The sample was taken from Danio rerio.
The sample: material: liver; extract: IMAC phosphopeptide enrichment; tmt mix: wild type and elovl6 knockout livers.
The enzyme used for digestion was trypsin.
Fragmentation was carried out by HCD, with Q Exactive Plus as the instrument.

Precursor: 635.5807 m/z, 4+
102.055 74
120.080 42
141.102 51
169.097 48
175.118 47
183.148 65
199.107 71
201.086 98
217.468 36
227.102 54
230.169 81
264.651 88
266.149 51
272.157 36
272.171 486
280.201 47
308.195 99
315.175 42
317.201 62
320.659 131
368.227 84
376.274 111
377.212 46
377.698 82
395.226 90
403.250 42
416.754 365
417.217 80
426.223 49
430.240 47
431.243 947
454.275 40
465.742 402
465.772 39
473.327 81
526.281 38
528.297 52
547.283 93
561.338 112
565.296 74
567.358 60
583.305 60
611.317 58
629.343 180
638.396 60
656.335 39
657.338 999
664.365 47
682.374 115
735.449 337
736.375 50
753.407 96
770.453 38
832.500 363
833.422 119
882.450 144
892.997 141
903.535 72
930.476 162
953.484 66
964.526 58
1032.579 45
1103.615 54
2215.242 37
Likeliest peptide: [TMT6plex]-SNPEPPISSTVAEAPPALLS[Phospho]PR
Confidence in the match: confident, 99%
Modified residues: a TMT 6/10/11-plex tag on the N-terminus and phosphorylation on S20
Calculated monoisotopic mass: 2538.2934 Da
Matched intensity: 77%
Backbone bonds with an ion: 10 of 21
Source protein: Zinc finger CCCH domain-containing protein 13 isoform X1 (zc3h13, A0AC58J6R4)
Position in protein: 1075-1096
Order taken from the database: P5-I7, S8-A14, A17-S20
Ion assignments:
- 175.118: y1
- 272.171: y2
- 736.375: y6
- 833.422: y7
- 417.217: y7++
- 930.476: y8
- 465.742: y8++
- 317.201: b1
- 431.243: b2
- 528.297: b3
- 657.338: b4
- 964.526: b7
- 454.275: y4-H3PO4
- 567.358: y5-H3PO4
- 638.396: y6-H3PO4
- 735.449: y7-H3PO4
- 368.227: y7-H3PO4++
- 832.500: y8-H3PO4
- 416.754: y8-H3PO4++
- 903.535: y9-H3PO4
- 1032.579: y10-H3PO4
- 1103.615: y11-H3PO4
- 892.997: y18-H3PO4++
- 403.250: a2
- 629.343: a4
- 141.102: AP-CO internal
- 169.097: AP internal
- 199.107: PE-CO internal
- 201.086: AE internal
- 227.102: PE internal
- 266.149: APP internal
- 272.157: TVA internal
- 308.195: PPI internal
- 395.226: PPIS internal
- 583.305: PPISST internal
- 102.055: immonium E
- 230.169: tag ion